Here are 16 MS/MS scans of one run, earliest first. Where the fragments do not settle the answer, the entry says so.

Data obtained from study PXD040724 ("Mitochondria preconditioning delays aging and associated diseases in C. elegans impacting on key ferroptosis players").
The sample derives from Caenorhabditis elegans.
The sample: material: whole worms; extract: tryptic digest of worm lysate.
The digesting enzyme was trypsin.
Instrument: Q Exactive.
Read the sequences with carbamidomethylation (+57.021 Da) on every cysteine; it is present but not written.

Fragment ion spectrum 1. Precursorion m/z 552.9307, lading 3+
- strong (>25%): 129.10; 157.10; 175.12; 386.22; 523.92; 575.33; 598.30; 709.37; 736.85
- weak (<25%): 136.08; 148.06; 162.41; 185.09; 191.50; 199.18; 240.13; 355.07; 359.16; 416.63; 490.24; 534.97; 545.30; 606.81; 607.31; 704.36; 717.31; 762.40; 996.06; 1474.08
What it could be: {"SPMEHENKEWTLR": "highly likely, 90%"}
Calculated mass: 1655.7726 Da | Observed mass: 1655.770 Da | Stretches of unproven order: M3-E4, H5-K8, W10-L12
Ions assigned:
  175.12 y1
  575.33 y4
  704.36 y5
  606.81 y9^2
  736.85 y11^2
  523.92 y12^3
  185.09 b2
  598.30 y9-NH3^2
  157.10 a2
  607.31 y9^2 isotope

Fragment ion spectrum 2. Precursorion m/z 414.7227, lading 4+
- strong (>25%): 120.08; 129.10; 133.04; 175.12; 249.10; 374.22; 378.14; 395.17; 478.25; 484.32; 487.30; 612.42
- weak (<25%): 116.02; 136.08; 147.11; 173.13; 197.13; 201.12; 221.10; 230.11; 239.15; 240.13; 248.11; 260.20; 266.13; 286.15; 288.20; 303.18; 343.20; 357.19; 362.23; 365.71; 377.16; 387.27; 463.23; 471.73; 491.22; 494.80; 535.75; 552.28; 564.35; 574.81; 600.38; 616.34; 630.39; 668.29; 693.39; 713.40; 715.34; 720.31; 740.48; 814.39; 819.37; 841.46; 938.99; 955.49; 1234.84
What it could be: {"QHEICFTQKPVLR": "almost certain, 99%"}
Calculated mass: 1654.8613 Da | Organism: Caenorhabditis elegans | Observed mass: 1654.862 Da | Stretches of unproven order: Q1-H2, F6-T7
Ions assigned:
  175.12 y1
  288.20 y2
  387.27 y3
  484.32 y4
  612.42 y5
  740.48 y6
  494.80 y8^2
  574.81 y9^2
  266.13 b2
  395.17 b3
  668.29 b5
  362.23 y6-NH3^2
  248.11 b2-H2O
  249.10 b2-NH3
  377.16 b3-H2O
  378.14 b3-NH3
  491.22 b4-NH3
  197.13 int PV
  230.11 int TQ
  120.08 F immonium
  133.04 C(cam) immonium

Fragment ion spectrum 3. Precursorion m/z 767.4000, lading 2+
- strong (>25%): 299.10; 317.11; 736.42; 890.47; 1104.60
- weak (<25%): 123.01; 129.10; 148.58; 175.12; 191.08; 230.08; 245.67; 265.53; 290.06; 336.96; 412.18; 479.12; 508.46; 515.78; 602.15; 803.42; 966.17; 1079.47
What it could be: {"DNSITLSSENLGKR": "highly likely, 90%"}
Calculated mass: 1532.7794 Da | Organism: Caenorhabditis elegans | Observed mass: 1532.785 Da | Stretches of unproven order: D1-N2, T5-L6, S7-K13
Ions assigned:
  175.12 y1
  890.47 y8
  1104.60 y10
  230.08 b2
  317.11 b3
  299.10 b3-H2O
  412.18 b4-H2O

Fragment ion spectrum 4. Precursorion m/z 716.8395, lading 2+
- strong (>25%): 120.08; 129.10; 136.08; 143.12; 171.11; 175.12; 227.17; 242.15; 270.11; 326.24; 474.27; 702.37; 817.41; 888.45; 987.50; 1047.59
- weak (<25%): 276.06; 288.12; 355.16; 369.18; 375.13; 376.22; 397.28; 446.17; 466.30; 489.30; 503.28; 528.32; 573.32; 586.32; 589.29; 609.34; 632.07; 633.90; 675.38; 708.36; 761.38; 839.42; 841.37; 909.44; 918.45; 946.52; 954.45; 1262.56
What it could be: {"AVDCVADLDLADR": "almost certain, 99%"}
Calculated mass: 1431.6664 Da | Organism: Caenorhabditis elegans | Observed mass: 1431.664 Da | Stretches of unproven order: A1-V2, D3-C4, L10-D12
Ions assigned:
  175.12 y1
  474.27 y4
  589.29 y5
  702.37 y6
  817.41 y7
  888.45 y8
  987.50 y9
  1262.56 y11
  171.11 b2
  446.17 b4
  143.12 a2
  276.06 int DC
  375.13 int VDC

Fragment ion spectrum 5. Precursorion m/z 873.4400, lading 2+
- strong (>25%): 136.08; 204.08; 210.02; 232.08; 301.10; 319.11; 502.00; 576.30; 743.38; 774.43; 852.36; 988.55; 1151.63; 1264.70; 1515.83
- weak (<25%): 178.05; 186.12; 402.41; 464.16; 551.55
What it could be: {"CASYLYTLVVADKDK": "highly likely, 90%"}
Calculated mass: 1744.8706 Da | Organism: Caenorhabditis elegans | Observed mass: 1744.865 Da | Stretches of unproven order: C1-A2, Y6-L8, A11-K15
Ions assigned:
  576.30 y5
  774.43 y7
  1151.63 y10
  1264.70 y11
  232.08 b2
  319.11 b3
  301.10 b3-H2O
  464.16 b4-H2O
  204.08 a2
  136.08 Y immonium

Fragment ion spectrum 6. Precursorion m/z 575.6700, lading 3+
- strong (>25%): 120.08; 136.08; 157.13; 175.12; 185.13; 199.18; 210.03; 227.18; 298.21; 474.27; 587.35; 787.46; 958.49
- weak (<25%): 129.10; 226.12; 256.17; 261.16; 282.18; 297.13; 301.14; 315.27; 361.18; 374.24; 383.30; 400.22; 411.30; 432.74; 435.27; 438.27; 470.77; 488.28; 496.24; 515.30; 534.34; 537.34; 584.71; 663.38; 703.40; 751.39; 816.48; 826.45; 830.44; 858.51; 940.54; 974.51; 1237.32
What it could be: {"ALAVVTVIGADNLNLGGK": "highly likely, 90%"}
Calculated mass: 1723.9832 Da | Organism: Caenorhabditis elegans | Observed mass: 1723.988 Da | Stretches of unproven order: A1-L2, V4-I8, G9-A10, D11-L13, G16-K18
Ions assigned:
  261.16 y3
  374.24 y4
  488.28 y5
  830.44 y8
  958.49 y10
  185.13 b2
  256.17 b3
  129.10 y1-H2O
  537.34 b6-H2O
  157.13 a2

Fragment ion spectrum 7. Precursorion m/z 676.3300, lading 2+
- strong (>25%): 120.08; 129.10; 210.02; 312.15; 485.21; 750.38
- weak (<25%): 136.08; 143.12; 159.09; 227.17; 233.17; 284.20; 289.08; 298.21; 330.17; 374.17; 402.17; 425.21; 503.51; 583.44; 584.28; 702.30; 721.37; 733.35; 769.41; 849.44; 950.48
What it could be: {"[Acetyl]-MDLTVPVEYSR": "almost certain, 99%"}
Calculated mass: 1350.6490 Da | Organism: Caenorhabditis elegans | Observed mass: 1350.645 Da | Stretches of unproven order: M1-D2, P6-E8, Y9-R11
Ions assigned:
  425.21 y3
  750.38 y6
  849.44 y7
  950.48 y8
  289.08 b2
  402.17 b3
  733.35 y6-NH3
  485.21 b4-H2O
  584.28 b5-H2O
  374.17 a3
  312.15 int DLT-H2O
  330.17 int DLT
  136.08 Y immonium

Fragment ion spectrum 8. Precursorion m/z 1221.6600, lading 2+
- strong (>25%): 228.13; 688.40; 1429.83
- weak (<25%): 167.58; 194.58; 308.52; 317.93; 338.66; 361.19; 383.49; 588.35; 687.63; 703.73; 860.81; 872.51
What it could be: {"VQVLDSNEQPLSIFAITQQLAK": "about even, 60%"}
Observed mass: 2441.305 Da
Ions assigned:
  688.40 y6
  872.51 y8
  1429.83 y13
  228.13 b2

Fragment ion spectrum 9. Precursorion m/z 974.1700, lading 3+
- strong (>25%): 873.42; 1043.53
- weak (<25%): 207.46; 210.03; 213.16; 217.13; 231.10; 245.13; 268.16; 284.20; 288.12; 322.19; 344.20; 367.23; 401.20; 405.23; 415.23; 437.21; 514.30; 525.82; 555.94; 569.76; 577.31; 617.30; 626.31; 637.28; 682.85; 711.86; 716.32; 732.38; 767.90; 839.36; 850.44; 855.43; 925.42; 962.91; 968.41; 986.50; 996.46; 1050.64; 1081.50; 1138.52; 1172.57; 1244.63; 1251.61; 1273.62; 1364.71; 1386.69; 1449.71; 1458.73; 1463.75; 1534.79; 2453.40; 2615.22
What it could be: {"AIHEAMDAEIGLIVAITEGIPQQDMVR": "almost certain, 99%"}
Calculated mass: 2919.4834 Da | Organism: Caenorhabditis elegans | Observed mass: 2919.488 Da | Stretches of unproven order: A1-H3, E4-A8, P21-D24, M25-R27
Ions assigned:
  405.23 y3
  873.42 y7
  437.21 y7^2
  986.50 y8
  1043.53 y9
  1172.57 y10
  1273.62 y11
  1386.69 y12
  322.19 b3
  839.36 b8
  968.41 b9
  1081.50 b10
  1138.52 b11
  569.76 b11^2
  1251.61 b12
  626.31 b12^2
  682.85 b13^2
  1463.75 b14
  732.38 b14^2
  1534.79 b15
  767.90 b15^2
  617.30 b12-H2O^2
  213.16 int IV
  231.10 int TE
  268.16 int GIP
  284.20 int IGL
  288.12 int TEG
  401.20 int ITEG

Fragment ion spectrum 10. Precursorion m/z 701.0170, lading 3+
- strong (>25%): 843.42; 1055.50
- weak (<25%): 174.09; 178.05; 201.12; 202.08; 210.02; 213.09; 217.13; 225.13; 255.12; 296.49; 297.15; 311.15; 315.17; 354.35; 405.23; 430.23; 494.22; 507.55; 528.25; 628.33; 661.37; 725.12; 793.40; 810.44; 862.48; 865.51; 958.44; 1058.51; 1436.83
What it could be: {"NSLLEAFASLPDYQFVMR": "highly likely, 90%"}
Calculated mass: 2100.0350 Da | Organism: Caenorhabditis elegans | Observed mass: 2100.029 Da | Stretches of unproven order: N1-S2, L4-A6, F7-L10, Y13-F15, V16-R18
Ions assigned:
  405.23 y3
  843.42 y6
  958.44 y7
  1055.50 y8
  528.25 y8^2
  202.08 b2
  315.17 b3
  628.33 b6
  297.15 b3-H2O
  174.09 a2
  201.12 int SL
  213.09 int PD

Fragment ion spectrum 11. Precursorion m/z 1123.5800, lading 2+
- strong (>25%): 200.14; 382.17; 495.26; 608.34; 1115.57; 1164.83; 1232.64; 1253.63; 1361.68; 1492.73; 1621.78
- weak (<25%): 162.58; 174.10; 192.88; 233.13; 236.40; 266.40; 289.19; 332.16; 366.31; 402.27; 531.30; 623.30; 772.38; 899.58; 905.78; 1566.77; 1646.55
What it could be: {"QVGGGLLEMESIQEMLELAAK": "highly likely, 90%"}
Calculated mass: 2245.1334 Da | Organism: Caenorhabditis elegans | Observed mass: 2245.145 Da | Stretches of unproven order: Q1-L7, S11-L16, A19-K21
Ions assigned:
  289.19 y3
  402.27 y4
  531.30 y5
  1232.64 y11
  1361.68 y12
  1492.73 y13
  1621.78 y14
  382.17 b5-NH3
  495.26 b6-NH3
  608.34 b7-NH3
  200.14 a2

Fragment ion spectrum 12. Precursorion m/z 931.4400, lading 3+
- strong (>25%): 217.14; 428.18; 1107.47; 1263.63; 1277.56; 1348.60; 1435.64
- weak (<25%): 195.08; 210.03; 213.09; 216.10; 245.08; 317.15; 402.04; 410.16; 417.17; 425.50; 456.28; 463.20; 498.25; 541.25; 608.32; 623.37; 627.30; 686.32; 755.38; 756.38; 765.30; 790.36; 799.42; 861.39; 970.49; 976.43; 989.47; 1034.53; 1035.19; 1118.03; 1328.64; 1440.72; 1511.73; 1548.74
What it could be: {"ETSQLSGLADELISAGIMDAYEWHR": "highly likely, 90%"}
Calculated mass: 2791.3123 Da | Organism: Caenorhabditis elegans | Observed mass: 2791.298 Da | Stretches of unproven order: E1-L12, G16-I17, W23-R25
Ions assigned:
  498.25 y3
  627.30 y4
  790.36 y5
  861.39 y6
  976.43 y7
  1107.47 y8
  1277.56 y10
  1348.60 y11
  1435.64 y12
  1548.74 y13
  213.09 b2-H2O
  428.18 b4-H2O
  541.25 b5-H2O
  216.10 int SQ
  245.08 int DE
  317.15 int TSQ

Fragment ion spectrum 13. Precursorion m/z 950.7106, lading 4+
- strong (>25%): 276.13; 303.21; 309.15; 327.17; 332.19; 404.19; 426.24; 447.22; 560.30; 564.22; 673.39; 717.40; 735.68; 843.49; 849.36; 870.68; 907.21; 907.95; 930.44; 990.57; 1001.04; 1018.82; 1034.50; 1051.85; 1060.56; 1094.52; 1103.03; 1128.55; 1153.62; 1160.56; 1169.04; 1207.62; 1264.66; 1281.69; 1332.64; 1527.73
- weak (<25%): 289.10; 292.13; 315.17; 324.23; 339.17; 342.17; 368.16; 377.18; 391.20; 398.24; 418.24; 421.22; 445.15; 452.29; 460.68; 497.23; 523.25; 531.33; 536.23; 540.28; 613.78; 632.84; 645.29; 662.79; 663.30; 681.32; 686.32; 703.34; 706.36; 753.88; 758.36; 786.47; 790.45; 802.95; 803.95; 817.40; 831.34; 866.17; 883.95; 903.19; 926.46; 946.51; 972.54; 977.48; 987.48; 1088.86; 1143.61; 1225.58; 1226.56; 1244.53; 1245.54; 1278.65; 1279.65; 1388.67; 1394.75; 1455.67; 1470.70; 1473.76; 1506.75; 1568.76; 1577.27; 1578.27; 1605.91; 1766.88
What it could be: {"SSFPTQVNYLVDLMHDADFINNAFNTQWLDKR": "highly likely, 90%"}
Calculated mass: 3798.8100 Da | Organism: Caenorhabditis elegans | Observed mass: 3798.813 Da | Stretches of unproven order: S1-Y9, L10-M14, D16-D18, F19-I20, T26-Q27, K31-R32
Ions assigned:
  303.21 y2
  418.24 y3
  531.33 y4
  717.40 y5
  946.51 y7
  1060.56 y8
  1207.62 y9
  1278.65 y10
  1506.75 y12
  753.88 y12^2
  1766.88 y14
  883.95 y14^2
  1034.50 y17^2
  1103.03 y18^2
  735.68 y18^3
  1388.67 y23^2
  1094.52 y18-NH3^2

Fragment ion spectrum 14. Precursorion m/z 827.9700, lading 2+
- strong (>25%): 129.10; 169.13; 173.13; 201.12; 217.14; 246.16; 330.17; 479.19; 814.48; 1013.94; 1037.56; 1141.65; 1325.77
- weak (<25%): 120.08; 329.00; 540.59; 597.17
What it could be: {"TVEIADVIIQVLDAR": "highly likely, 90%"}
Calculated mass: 1653.9301 Da | Organism: Caenorhabditis elegans | Observed mass: 1653.925 Da | Stretches of unproven order: T1-V2, I4-A5, D6-I8, I9-D13, A14-R15
Ions assigned:
  246.16 y2
  814.48 y7
  1141.65 y10
  1325.77 y12
  201.12 b2
  330.17 b3
  173.13 a2

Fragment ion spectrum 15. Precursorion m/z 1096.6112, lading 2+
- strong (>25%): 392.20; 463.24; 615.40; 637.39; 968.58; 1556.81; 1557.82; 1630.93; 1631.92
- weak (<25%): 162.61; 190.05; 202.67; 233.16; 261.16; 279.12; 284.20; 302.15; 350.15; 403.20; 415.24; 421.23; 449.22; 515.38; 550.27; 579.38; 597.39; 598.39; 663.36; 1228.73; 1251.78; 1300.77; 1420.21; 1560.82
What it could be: {"IFMAVPSFAFIPVVVNALEK": "highly likely, 90%"}
Calculated mass: 2191.2115 Da | Organism: Caenorhabditis elegans | Observed mass: 2191.208 Da | Stretches of unproven order: I1-F2, P6-A9, F10-I11, P12-K20
Ions assigned:
  968.58 y9
  1228.73 y11
  1630.93 y15
  261.16 b2
  392.20 b3
  463.24 b4
  233.16 a2
  302.15 int MAV
  350.15 int FMA
  403.20 int PSFA
  449.22 int FMAV
  550.27 int PSFAF
  1631.92 y15 isotope

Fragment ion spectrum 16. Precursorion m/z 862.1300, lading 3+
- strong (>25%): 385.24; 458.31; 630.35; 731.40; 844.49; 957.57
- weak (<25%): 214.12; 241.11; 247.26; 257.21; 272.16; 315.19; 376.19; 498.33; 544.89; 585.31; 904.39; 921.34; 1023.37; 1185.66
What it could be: {"SALIILAAEGAEEMEVIITGDVLAR": "highly likely, 90%"}
Calculated mass: 2583.3830 Da | Organism: Caenorhabditis elegans | Observed mass: 2583.368 Da | Stretches of unproven order: S1-L3, L6-V16, G20-D21, V22-R25
Ions assigned:
  458.31 y4
  630.35 y6
  731.40 y7
  844.49 y8
  957.57 y9
  272.16 b3
  385.24 b4
  498.33 b5